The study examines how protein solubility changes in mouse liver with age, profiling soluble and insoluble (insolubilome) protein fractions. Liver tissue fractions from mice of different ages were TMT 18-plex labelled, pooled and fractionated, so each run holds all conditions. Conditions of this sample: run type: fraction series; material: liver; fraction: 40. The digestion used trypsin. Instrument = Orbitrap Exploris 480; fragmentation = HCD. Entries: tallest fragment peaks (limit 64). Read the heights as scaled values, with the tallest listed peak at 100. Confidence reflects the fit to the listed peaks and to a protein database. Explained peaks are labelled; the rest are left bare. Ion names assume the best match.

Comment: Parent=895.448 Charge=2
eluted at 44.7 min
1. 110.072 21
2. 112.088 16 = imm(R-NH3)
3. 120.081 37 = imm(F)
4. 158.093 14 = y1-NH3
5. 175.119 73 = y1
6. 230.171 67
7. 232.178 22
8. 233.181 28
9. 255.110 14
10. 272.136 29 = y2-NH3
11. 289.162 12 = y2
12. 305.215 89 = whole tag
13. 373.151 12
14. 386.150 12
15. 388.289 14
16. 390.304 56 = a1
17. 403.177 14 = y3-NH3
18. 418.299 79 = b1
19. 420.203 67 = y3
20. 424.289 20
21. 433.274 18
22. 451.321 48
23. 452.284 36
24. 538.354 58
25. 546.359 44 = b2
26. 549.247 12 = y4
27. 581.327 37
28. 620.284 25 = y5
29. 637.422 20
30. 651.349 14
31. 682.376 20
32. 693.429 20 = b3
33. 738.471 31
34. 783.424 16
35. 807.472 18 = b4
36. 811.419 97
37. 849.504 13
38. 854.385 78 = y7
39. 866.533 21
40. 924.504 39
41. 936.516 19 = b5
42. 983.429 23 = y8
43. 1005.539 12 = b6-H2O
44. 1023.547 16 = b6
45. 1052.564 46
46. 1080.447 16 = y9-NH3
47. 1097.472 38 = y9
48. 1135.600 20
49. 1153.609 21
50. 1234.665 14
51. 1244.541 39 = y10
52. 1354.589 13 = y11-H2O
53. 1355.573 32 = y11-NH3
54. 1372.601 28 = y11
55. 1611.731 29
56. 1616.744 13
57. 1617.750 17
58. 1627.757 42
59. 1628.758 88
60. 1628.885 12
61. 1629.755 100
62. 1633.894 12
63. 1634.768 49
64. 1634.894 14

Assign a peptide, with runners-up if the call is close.
[+304.2071]-IQFNESFAEMNR (confidence 0.99)

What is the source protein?
Cytochrome c oxidase subunit 4 isoform 1, mitochondrial (Cox4i1, P19783), residues 84 to 95.

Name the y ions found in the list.
y1, y2, y3, y4, y5, y7, y8, y9, y10 and y11.